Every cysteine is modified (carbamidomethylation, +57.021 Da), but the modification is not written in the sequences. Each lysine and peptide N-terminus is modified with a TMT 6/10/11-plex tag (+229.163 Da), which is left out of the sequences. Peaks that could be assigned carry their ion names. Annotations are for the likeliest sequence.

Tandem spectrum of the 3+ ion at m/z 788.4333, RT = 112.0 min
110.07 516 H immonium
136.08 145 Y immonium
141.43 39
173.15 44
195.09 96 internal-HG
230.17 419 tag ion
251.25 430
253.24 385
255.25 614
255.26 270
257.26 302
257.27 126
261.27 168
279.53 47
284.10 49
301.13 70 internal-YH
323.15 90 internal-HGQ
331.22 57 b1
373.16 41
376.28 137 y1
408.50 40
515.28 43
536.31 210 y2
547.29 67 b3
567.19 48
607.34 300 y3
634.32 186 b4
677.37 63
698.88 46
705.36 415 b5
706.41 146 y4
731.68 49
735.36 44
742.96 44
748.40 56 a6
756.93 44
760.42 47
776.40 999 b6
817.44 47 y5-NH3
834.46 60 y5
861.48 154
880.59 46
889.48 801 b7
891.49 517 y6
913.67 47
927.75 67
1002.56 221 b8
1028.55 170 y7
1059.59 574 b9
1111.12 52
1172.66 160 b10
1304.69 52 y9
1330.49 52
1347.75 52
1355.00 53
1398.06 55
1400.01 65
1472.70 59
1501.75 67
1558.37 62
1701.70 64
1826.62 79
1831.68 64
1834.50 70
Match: TSESAALIGLYHGQVACK - confident
Error: +2.5 ppm
Intensity explained: 61%
Backbone bonds with an ion: 16 of 17
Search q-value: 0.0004
Protein: enoyl-CoA hydratase (A0A3Q2EJ81)
Protein's organism: Cyprinodon variegatus
Precursor neutral mass: 2362.278 Da
Residues whose order the peaks leave open: S2-E3

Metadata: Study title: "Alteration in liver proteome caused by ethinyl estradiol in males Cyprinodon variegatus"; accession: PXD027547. The origin of the sample is Cyprinodon variegatus. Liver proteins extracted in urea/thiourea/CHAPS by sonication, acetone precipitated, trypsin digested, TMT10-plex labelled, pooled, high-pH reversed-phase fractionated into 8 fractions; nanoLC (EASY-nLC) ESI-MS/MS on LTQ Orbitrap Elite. The sample: run type: fraction series; material: liver; sex: male; TMT mix: 5 ethinyl estradiol 100 ng/L pools and 5 solvent control (DMSO) pools; time: 7 days exposure. Protease: trypsin. The instrument used was LTQ Orbitrap Elite.